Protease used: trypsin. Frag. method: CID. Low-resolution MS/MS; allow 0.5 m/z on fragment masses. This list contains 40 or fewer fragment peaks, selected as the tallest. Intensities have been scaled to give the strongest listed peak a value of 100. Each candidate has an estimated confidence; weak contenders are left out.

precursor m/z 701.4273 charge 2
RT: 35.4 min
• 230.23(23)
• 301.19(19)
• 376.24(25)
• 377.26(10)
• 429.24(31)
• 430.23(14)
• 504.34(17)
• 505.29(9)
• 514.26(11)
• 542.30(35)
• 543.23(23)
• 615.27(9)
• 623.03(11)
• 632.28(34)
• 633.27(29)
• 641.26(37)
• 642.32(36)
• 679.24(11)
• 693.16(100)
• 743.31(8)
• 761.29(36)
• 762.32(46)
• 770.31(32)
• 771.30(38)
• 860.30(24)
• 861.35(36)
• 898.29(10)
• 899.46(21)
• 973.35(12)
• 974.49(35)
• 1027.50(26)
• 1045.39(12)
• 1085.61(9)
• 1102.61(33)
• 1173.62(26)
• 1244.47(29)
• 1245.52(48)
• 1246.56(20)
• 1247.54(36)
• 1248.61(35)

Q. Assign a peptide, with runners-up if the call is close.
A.
1. [+229.1629]-AQLVEQQK[+229.1629] - very high, 99%

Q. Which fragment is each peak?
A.
301.19  b1
376.24  y1
429.24  b2
504.34  y2
514.26  a3
542.30  b3
615.27  y3-NH3
632.28  y3
641.26  b4
693.16  prec-NH3++
743.31  y4-H2O
761.29  y4
770.31  b5
860.30  y5
898.29  b6
973.35  y6